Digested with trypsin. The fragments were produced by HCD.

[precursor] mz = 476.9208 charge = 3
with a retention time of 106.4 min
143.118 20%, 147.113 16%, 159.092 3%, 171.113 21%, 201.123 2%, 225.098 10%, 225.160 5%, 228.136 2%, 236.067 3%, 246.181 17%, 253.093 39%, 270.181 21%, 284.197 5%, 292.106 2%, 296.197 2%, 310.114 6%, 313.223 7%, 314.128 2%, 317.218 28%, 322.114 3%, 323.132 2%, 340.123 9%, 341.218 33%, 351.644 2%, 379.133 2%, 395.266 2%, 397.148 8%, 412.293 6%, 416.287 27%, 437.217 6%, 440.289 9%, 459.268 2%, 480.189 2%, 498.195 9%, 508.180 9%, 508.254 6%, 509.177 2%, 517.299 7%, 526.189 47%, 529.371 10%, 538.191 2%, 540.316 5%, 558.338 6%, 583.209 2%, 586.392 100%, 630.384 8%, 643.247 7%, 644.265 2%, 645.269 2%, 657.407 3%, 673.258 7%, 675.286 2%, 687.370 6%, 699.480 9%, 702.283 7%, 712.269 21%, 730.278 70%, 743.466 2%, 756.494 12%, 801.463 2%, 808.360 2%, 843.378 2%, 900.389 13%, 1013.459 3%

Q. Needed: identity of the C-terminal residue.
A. Residue: lysine (K).

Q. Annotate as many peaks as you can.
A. 147.113 (y1) | 246.181 (y2) | 317.218 (y3) | 416.287 (y4) | 529.371 (y5) | 586.392 (y6) | 699.480 (y7) | 756.494 (y8) | 253.093 (b2) | 340.123 (b3) | 397.148 (b4) | 526.189 (b5) | 673.258 (b6) | 730.278 (b7) | 900.389 (b9) | 1013.459 (b10) | 322.114 (b3-H2O) | 379.133 (b4-H2O) | 508.180 (b5-H2O) | 712.269 (b7-H2O) | 225.098 (a2) | 498.195 (a5) | 702.283 (a7) | 143.118 (int GL-CO) | 171.113 (int GL) | 228.136 (int GLG) | 270.181 (int GLV) | 284.197 (int LGL) | 341.218 (int GLGL)

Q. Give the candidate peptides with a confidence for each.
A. DHSGEFGLGLVAVK
P(correct): 99%

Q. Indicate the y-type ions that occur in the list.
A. y1, y2, y3, y4, y5, y6, y7 and y8.

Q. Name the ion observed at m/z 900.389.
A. m/z 900.389 is identified as b9, representing the first 9 residues (DHSGEFGLG), charge 1+.